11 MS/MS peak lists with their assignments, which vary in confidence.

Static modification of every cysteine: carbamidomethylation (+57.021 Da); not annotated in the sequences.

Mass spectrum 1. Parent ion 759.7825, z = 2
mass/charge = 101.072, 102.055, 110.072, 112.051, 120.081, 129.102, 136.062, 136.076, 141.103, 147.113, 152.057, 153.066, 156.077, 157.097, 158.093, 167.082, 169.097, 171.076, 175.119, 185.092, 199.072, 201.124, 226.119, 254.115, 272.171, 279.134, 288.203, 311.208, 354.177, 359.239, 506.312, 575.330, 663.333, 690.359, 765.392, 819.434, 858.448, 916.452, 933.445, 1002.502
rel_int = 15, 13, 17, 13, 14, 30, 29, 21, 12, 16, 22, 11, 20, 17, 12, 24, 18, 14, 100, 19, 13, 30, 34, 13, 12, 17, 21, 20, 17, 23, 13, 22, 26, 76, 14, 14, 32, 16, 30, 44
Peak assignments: 175.119: y1 +R, 288.203: y2 +I, 359.239: y3 +A, 506.312: y4 +F, 158.093: y1-NH3, 575.330: y5-H3PO4, 690.359: y6-H3PO4, 199.072: b2-H2O, 102.055: a1, 120.081: immonium F
Likeliest peptide: EST[+79.9663]M[+15.9949]SVDS[+79.9663]FAIR (possible, 40%); ESTM[+15.9949]S[+79.9663]VDS[+79.9663]FAIR (unlikely, 30%); ES[+79.9663]TM[+15.9949]SVDS[+79.9663]FAIR (unlikely, 25%)
The fragments leave the site open.

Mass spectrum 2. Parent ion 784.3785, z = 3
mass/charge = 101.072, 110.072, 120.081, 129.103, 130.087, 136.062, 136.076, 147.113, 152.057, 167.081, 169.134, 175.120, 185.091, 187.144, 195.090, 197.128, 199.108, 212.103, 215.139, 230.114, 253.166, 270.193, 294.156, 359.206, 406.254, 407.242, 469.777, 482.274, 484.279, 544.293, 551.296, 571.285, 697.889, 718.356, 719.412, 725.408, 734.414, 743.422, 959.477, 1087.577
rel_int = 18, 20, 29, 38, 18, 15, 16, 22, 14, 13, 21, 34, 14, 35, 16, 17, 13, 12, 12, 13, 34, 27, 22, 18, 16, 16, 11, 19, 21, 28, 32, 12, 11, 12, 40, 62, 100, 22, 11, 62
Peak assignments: 147.113: y1 +K, 1087.577: y10, 544.293: y10^2, 270.193: b2 +IR, 482.274: b4 +PD, 129.103: y1-H2O, 130.087: y1-NH3, 253.166: b2-NH3, 175.120: b3-H2O^2, 551.296: b5-H3PO4, 101.072: immonium Q
Likeliest peptide: IRPDS[+79.9663]PSTTQTPSSTRPVSEK (possible, 60%); IRPDSPSTTQT[+79.9663]PSSTRPVSEK (unlikely, 15%)
The fragments leave the site open.

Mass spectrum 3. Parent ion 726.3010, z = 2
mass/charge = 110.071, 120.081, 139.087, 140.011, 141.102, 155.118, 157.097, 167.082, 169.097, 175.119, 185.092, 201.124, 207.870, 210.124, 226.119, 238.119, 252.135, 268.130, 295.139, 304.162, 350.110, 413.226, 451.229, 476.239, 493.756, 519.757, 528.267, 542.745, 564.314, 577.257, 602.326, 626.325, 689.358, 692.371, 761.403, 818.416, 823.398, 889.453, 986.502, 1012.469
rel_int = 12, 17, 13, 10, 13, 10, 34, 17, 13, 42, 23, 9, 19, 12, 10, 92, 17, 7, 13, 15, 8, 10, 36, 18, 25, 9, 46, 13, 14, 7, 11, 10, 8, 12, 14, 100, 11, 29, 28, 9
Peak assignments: 175.119: y1 +R, 304.162: y2 +E, 451.229: y3 +F, 564.314: y4 +I, 692.371: y5 +Q, 542.745: y9^2, 201.124: b2 +LS, 818.416: y7-H3PO4, 889.453: y8-H3PO4, 986.502: y9-H3PO4, 493.756: y9-H3PO4^2, 577.257: y10-H3PO4^2, 350.110: b3-H2O, 141.102: PA-CO internal, 169.097: PA internal, 226.119: PAG internal, 120.081: immonium F
Likeliest peptide: LSS[+79.9663]PAGS[+79.9663]QIFER (confident, 99%)
Theoretical neutral mass: 1450.5895 Da | Matched intensity: 48%

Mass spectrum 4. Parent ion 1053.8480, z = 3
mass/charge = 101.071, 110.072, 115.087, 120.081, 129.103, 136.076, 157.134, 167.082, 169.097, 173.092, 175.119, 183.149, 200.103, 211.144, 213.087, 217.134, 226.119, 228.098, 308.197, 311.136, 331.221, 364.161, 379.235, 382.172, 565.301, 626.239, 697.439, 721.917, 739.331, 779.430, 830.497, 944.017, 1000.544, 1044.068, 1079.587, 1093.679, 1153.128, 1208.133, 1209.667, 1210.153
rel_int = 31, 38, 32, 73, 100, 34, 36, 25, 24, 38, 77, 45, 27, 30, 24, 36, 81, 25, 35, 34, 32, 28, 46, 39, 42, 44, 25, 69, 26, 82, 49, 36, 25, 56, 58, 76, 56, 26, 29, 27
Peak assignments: 175.119: y1 +R, 830.497: y8, 721.917: y14^2, 779.430: y15^2 +D, 944.017: y18^2 +TLD, 1000.544: y19^2 +I, 1044.068: y20^2 +S, 1079.587: y21^2 +A, 1153.128: y22^2 +F, 1209.667: y23^2 +L, 228.098: b3-H2O, 120.081: immonium F
Likeliest peptide: SSAT[+79.9663]AEDLFASITLDDRPSGSKPPPPPVAR (unlikely, 30%); SS[+79.9663]ATAEDLFASITLDDRPSGSKPPPPPVAR (unlikely, 30%); S[+79.9663]SATAEDLFASITLDDRPSGSKPPPPPVAR (unlikely, 25%)
The fragments leave the site open.

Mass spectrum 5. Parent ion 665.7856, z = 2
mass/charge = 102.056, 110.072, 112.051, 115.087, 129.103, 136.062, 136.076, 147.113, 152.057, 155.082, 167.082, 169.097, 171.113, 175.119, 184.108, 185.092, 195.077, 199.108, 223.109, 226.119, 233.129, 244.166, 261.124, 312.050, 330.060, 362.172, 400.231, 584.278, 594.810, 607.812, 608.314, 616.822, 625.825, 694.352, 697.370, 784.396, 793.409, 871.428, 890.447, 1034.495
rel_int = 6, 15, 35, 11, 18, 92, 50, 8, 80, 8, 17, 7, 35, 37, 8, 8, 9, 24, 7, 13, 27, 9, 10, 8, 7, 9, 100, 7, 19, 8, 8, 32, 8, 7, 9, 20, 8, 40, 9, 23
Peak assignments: 175.119: y1 +R, 400.231: y3 +PQ, 199.108: b2 +TP, 362.172: b3 +Y, 584.278: y5-H3PO4, 697.370: y6-H3PO4, 784.396: y7-H3PO4, 871.428: y8-H3PO4, 1034.495: y9-H3PO4, 171.113: a2, 226.119: PQ internal, 233.129: PY-CO internal, 261.124: PY internal, 136.076: immonium Y
Likeliest peptide: TPYSSIS[+79.9663]DPQR (probable, 90%); TPYSS[+79.9663]ISDPQR (unlikely, 10%)
The fragments leave the site open.
Theoretical neutral mass: 1329.5602 Da | Matched intensity: 47%

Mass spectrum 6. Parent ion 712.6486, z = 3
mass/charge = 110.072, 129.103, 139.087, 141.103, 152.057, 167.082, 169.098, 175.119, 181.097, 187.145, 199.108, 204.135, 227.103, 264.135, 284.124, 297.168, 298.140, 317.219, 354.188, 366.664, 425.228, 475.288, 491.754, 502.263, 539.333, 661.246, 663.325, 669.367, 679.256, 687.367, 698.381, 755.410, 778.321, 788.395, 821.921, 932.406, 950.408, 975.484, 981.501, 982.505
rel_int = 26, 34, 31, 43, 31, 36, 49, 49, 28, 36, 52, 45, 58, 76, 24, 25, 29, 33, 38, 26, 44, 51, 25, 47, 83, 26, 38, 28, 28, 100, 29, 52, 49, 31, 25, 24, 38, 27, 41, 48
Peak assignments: 204.135: y2 +GK, 317.219: y3 +L, 475.288: y5 +GT, 687.367: y7 +PD, 975.484: y10 +SSN, 129.103: y1-H2O, 354.188: b3-H3PO4, 425.228: b4-H3PO4, 679.256: b6-H3PO4, 778.321: b7-H3PO4, 950.408: b9-H3PO4
Likeliest peptide: RNT[+79.9663]ASS[+79.9663]VATLSSNPDGTLGK (possible, 60%); RNT[+79.9663]AS[+79.9663]SVATLSSNPDGTLGK (unlikely, 35%)
The fragments leave the site open.

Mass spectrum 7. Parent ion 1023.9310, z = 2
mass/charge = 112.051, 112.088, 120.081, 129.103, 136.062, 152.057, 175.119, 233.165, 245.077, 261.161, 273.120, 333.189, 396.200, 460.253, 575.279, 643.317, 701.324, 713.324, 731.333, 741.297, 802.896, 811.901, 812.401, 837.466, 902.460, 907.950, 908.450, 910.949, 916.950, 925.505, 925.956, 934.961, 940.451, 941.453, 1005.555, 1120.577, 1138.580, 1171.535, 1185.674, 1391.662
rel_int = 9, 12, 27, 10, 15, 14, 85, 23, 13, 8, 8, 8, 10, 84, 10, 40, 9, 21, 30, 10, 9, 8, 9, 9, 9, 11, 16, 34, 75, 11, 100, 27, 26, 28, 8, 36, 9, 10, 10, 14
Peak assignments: 175.119: y1 +R, 460.253: y4 +GID, 575.279: y5 +D, 837.466: b7, 273.120: y2-NH3, 731.333: y7-H3PO4, 1005.555: b9-H3PO4, 1120.577: b10-H3PO4, 112.088: immonium R-NH3
Likeliest peptide: [+42.0106]-SVPLQNRVS[+79.9663]DSS[+79.9663]DGIDR (possible, 45%); [+42.0106]-SVPLQNRVS[+79.9663]DS[+79.9663]SDGIDR (unlikely, 25%); [+42.0106]-S[+79.9663]VPLQNRVSDSS[+79.9663]DGIDR (unlikely, 10%); [+42.0106]-S[+79.9663]VPLQNRVSDS[+79.9663]SDGIDR (unlikely, 5%)
The fragments leave the site open.

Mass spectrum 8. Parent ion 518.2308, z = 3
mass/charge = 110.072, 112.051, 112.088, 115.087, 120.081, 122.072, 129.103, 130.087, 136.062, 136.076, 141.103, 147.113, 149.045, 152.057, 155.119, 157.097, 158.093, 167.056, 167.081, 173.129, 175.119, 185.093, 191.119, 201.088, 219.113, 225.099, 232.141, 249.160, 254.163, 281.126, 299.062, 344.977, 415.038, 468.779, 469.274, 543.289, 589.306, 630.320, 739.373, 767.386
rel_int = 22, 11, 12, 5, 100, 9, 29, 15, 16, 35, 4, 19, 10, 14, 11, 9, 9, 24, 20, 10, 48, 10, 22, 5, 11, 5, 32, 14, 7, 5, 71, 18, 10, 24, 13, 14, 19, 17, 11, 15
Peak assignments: 175.119: y1 +R, 232.141: y2 +G, 543.289: y5 +PVD, 630.320: y6 +S, 767.386: y7 +H, 219.113: b2 +FA, 158.093: y1-NH3, 191.119: a2, 110.072: immonium H, 112.088: immonium R-NH3, 120.081: immonium F
Likeliest peptide: FAEATS[+79.9663]VHSPVDGR (possible, 45%); FAEAT[+79.9663]SVHSPVDGR (possible, 40%)
The fragments leave the site open.

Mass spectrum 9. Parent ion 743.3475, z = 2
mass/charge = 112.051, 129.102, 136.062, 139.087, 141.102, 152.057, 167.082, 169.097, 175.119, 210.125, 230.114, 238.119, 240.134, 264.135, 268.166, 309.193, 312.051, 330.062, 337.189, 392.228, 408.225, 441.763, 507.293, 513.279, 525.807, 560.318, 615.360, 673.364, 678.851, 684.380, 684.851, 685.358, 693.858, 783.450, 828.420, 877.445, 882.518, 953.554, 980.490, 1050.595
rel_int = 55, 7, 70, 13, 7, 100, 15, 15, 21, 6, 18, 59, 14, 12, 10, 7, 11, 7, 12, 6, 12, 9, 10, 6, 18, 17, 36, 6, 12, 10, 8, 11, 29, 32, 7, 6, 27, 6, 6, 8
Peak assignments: 175.119: y1 +R, 615.360: y6, 980.490: y9 +VVS[+79.9663], 684.380: y7-H3PO4, 783.450: y8-H3PO4, 392.228: y8-H3PO4^2, 882.518: y9-H3PO4, 441.763: y9-H3PO4^2, 953.554: y10-H3PO4, 1050.595: y11-H3PO4, 525.807: y11-H3PO4^2, 240.134: b3-H3PO4, 337.189: b4-H3PO4, 408.225: b5-H3PO4, 507.293: b6-H3PO4, 268.166: PAV internal
Likeliest peptide: VAS[+79.9663]PAVVS[+79.9663]PGTGKR (confident, 98%)
Theoretical neutral mass: 1484.6790 Da | Matched intensity: 32%

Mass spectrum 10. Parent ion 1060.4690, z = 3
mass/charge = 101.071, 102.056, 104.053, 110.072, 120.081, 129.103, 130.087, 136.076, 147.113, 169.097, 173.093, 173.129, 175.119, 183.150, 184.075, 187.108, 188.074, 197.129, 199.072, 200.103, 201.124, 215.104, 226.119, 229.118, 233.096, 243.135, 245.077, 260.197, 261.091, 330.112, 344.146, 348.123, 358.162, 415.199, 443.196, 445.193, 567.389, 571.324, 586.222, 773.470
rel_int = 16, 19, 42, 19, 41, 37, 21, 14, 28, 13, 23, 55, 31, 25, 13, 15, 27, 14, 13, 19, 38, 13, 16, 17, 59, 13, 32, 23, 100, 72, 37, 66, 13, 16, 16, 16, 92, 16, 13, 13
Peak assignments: 147.113: y1 +K, 260.197: y2 +I, 567.389: y5 +PPI, 261.091: b2 +ME, 348.123: b3 +S, 129.103: y1-H2O, 130.087: y1-NH3, 773.470: y7-H3PO4, 330.112: b3-H2O, 443.196: b4-H2O, 233.096: a2, 173.129: SI-CO internal, 187.108: DV-CO internal, 201.124: SI internal, 215.104: DV internal, 229.118: VE internal, 243.135: IE internal, 245.077: ED internal, 344.146: EDV internal, 358.162: IED internal, 445.193: SIED internal, 101.071: immonium Q, 102.056: immonium E, 104.053: immonium M, 110.072: immonium H
Likeliest peptide: MESIEDVEMEDVDEVQSTIEHS[+79.9663]PPIIK (possible, 55%)

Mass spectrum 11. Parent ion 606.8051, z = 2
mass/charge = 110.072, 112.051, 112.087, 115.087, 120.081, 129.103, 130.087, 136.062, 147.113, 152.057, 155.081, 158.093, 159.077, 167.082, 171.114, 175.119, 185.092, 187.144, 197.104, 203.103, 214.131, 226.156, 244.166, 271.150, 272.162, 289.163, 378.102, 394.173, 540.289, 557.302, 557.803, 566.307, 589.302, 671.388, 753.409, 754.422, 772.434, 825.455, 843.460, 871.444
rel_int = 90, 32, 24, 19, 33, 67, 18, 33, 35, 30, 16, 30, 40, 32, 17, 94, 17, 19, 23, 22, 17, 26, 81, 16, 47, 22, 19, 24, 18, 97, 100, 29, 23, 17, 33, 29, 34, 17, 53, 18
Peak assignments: 175.119: y1 +R, 289.163: y3 +GG, 159.077: b2 +TG, 272.162: b3 +L, 158.093: y1-NH3, 214.131: y2-H2O, 271.150: y3-H2O, 671.388: y7-H3PO4, 772.434: y8-H3PO4, 843.460: y9-H3PO4, 244.166: a3, 112.087: immonium R-NH3
Likeliest peptide: TGLATLS[+79.9663]SIGGR (possible, 60%); TGLAT[+79.9663]LSSIGGR (unlikely, 20%); TGLATLSS[+79.9663]IGGR (unlikely, 15%)
The fragments leave the site open.

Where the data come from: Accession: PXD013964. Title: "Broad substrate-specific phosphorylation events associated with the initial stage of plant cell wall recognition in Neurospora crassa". The analysed material came from Neurospora crassa. The enzyme used for digestion was trypsin. The spectra were recorded on Q Exactive.